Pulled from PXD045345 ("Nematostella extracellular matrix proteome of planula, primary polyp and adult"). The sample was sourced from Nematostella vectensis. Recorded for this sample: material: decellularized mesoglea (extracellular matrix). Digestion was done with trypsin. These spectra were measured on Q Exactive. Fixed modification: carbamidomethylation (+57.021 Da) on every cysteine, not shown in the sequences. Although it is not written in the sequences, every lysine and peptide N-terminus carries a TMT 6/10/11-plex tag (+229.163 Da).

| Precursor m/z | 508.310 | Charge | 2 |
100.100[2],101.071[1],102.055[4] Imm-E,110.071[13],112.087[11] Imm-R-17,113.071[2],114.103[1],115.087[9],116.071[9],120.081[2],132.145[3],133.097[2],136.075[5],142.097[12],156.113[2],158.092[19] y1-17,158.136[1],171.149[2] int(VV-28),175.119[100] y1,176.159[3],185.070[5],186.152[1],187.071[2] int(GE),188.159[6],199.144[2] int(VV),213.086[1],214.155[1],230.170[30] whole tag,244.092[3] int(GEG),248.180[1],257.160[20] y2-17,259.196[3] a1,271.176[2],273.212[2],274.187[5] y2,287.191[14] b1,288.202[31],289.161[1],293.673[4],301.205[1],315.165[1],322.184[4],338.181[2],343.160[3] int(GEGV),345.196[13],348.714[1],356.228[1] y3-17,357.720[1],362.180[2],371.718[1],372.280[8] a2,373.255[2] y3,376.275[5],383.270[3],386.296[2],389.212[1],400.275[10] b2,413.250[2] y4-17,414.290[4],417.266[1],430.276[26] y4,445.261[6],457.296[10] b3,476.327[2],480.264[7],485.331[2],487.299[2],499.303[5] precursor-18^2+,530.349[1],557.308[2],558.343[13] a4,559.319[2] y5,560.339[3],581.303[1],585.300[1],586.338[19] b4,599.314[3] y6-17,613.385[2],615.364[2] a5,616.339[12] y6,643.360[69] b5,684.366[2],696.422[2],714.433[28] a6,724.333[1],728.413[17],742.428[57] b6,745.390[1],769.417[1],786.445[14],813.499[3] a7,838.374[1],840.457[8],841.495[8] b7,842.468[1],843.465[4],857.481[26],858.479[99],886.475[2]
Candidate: GIGEGVVR, probability 0.99
Calculated monoisotopic mass: 1014.6025 Da
Bonds covered: 7 of 7
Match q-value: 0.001
Protein match: 17-beta-hydroxysteroid dehydrogenase 14 (NEMVEDRAFT_v1g244933, A7SFM0)
Protein's organism: Nematostella vectensis
Stretches of unproven order: none